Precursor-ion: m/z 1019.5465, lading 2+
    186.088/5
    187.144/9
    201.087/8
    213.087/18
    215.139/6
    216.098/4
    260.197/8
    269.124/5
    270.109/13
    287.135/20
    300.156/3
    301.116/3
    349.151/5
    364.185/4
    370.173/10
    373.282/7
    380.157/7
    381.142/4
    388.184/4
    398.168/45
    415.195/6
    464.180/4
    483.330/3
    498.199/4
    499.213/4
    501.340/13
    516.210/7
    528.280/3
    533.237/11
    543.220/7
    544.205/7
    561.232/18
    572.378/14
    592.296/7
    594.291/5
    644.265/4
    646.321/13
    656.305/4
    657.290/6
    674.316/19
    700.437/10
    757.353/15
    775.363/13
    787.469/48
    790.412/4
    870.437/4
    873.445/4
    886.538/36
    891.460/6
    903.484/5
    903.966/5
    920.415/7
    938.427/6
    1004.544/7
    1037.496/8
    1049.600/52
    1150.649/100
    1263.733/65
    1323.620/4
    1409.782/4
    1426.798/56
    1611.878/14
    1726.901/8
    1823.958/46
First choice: LTPDGQYLTYVSQAQLLK
Chance of being right: 99%
PTMs: none
Chemical formula: C93H148N22O29
Calculated mass: 2037.0783 Da
Backbone bonds with an ion: 14 of 17
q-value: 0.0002
Source protein: U3 small nucleolar RNA-associated protein 13 (UTP13, Q05946)
Location: 69-86
Organism: Saccharomyces cerevisiae
Neutral mass: 2037.078 Da
Order taken from the database: L1-T2, G5-Q6, L17-K18
Matched peaks: 260.197 = y(2)+, 373.282 = y(3)+, 501.340 = y(4)+, 572.378 = y(5)+, 700.437 = y(6)+, 787.469 = y(7)+, 886.538 = y(8)+, 1049.600 = y(9)+, 1150.649 = y(10)+, 1263.733 = y(11)+, 1426.798 = y(12)+, 1611.878 = y(14)+, 1726.901 = y(15)+, 1823.958 = y(16)+, 215.139 = b(2)+, 775.363 = b(7)+, 483.330 = y(4)-H2O+, 1409.782 = y(12)-NH3+, 903.484 = y(16)-H2O++, 903.966 = y(16)-NH3++, 594.291 = b(6)-H2O+, 757.353 = b(7)-H2O+, 870.437 = b(8)-H2O+, 187.144 = a(2)+, 186.088 = internal GQ, 213.087 = internal PD, 216.098 = internal SQ, 269.124 = internal SQA-H2O, 270.109 = internal PDG, 287.135 = internal SQA, 301.116 = internal DGQ, 349.151 = internal GQY, 364.185 = internal TYV, 398.168 = internal PDGQ, 415.195 = internal SQAQ, 464.180 = internal DGQY, 561.232 = internal PDGQY, 674.316 = internal PDGQYL

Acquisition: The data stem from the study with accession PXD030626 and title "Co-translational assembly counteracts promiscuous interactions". Material from Saccharomyces cerevisiae was analysed. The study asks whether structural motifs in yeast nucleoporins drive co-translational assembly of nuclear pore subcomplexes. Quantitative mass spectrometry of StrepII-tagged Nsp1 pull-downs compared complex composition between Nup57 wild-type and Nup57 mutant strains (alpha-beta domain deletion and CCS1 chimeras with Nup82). Conditions of this sample: material: affinity pull-down eluate. Digestion was done with trypsin. Mass spectrometer used: Orbitrap Fusion Lumos. The software merged each recognised isotope cluster into one peak at charge 1.